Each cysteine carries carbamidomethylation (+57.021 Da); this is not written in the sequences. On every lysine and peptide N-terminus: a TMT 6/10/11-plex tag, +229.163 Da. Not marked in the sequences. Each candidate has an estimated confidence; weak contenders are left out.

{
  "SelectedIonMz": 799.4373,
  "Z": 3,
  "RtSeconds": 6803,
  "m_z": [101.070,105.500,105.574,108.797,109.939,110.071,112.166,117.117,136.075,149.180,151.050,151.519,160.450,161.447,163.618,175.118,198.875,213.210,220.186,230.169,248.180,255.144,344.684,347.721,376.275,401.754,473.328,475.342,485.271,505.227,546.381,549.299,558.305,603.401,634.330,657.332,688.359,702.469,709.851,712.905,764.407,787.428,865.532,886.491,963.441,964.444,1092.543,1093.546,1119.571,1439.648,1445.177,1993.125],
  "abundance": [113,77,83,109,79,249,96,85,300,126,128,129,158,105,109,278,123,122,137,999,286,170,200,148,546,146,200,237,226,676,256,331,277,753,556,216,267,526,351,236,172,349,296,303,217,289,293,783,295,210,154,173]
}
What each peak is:
y1 +K: 376.275
y2 +V: 475.342
y3 +A: 546.381
y4 +G: 603.401
y5 +V: 702.469
y6 +Y: 865.532
b4: 688.359
b4^2+: 344.684
b5 +V: 787.428
b6 +V: 886.491
b8^2+ +TQ: 558.305
b11^2+ +MDG: 709.851
b7-H2O^2+: 485.271
b8-H2O^2+: 549.299
immonium Q: 101.070
immonium H: 110.071
immonium Y: 136.075
intact tag: 230.169
Top hit: HTGYVVTQMDGLYVGAVK (0.99)
Matched intensity: 48%
Taxon: Felis catus

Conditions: Organism of origin: Felis catus. The sample: material: kidney cortex. Proteolysis was carried out with trypsin. Instrument used: Orbitrap Fusion Lumos.